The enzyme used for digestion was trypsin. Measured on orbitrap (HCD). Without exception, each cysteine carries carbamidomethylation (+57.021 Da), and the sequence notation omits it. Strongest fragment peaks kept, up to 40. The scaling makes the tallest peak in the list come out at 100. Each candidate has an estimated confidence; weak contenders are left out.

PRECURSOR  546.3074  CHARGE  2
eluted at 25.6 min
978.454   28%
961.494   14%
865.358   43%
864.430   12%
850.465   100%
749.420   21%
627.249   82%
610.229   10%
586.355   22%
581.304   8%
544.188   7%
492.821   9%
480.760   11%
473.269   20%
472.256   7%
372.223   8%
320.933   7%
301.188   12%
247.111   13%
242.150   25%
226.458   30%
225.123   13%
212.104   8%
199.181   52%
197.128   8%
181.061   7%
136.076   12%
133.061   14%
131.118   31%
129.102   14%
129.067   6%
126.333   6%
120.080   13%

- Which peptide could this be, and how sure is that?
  {"LQTYLTAGPK": "confident"}

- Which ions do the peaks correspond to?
  129.102 y1-H2O, 136.076 imm(Y), 225.123 b2-NH3, 242.150 b2, 301.188 y3, 372.223 y4, 473.269 y5, 480.760 y9-H2O++, 586.355 y6, 749.420 y7, 850.465 y8, 961.494 y9-NH3